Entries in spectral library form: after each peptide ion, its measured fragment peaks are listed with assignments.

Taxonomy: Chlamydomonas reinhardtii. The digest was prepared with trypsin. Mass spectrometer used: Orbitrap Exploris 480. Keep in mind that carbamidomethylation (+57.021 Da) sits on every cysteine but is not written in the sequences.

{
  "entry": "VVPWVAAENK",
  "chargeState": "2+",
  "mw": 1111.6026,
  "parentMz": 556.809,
  "MZ": [159.092,171.114,171.150,175.120,199.144,201.087,226.119,230.114,240.135,242.150,243.146,244.129,249.124,254.151,256.145,258.162,260.198,261.156,277.118,284.140,286.156,301.167,371.193,372.190,383.209,386.167,387.152,390.199,400.702,449.232,454.246,457.741,461.237,485.236,497.288,505.282,510.257,515.246,525.283,532.274,559.322,613.336,614.318,626.331,631.342,638.317,654.207,654.325,654.391,715.419,718.728,732.725,739.363,751.350,768.373,769.349,770.241,785.451,800.399,817.323,817.422,838.436,897.453,914.475],
  "intensity": [5,2,48,3,16,2,6,1,1,2,1,4,4,2,33,2,3,18,5,54,2,1,2,3,18,2,2,4,1,1,10,100,11,2,2,1,1,2,8,44,2,1,2,2,79,3,2,10,2,3,2,1,5,2,3,4,1,1,2,2,44,5,3,50],
  "ion": ["imm W","internal VA","a2","","b2","internal AE","","","","internal VAA","y2-H2O","y2-NH3","","","internal PW-CO","internal WV-CO","","y2","","internal PW","internal WV","","internal VAAE","y3-H2O","internal VPW","internal AAEN","","y3","y7-NH3++","y8-NH3++","internal PWVA","y8++","y4","","","","","y5-NH3","internal PWVAA","y5","","y6-H2O","y6-NH3","","y6","","","internal PWVAAE","","","","","","","","","","","y7-NH3","","y7","","y8-NH3","y8"]
}
Posterior probability: 99%

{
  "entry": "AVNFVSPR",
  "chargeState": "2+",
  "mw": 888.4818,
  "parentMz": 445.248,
  "MZ": [143.118,147.113,149.024,149.046,158.093,167.035,171.113,174.034,175.119,185.166,197.129,200.140,210.026,214.119,215.140,234.124,234.145,255.146,261.099,262.119,272.173,274.188,275.115,285.157,290.147,342.178,343.016,343.182,344.675,358.152,359.029,359.205,360.208,361.026,374.170,376.161,391.194,394.708,403.713,404.156,421.256,438.205,447.037,447.206,447.271,447.713,458.273,459.276,490.262,510.320,606.345,607.347,608.350,677.337,678.328,704.364,705.367,720.387,721.327,721.393,722.393,764.330,778.349,832.431],
  "intensity": [72,9,30,4,8,3,24,20,57,3,7,4,5,3,4,11,3,9,11,5,5,6,5,8,5,3,9,3,5,6,7,13,17,23,5,13,12,5,3,8,9,13,4,17,37,9,12,28,31,4,14,19,24,8,3,9,15,18,7,55,100,12,58,6],
  "ion": ["a2","","","","y1-NH3","","b2","","y1","","","","","","","","","y2-NH3","","","y2","","","b3","","y3-NH3","","","","","","y3","","","","","","","","","","","","","","","y4","","","","","","","","","","","","","","","","",""]
}
Posterior probability: 99%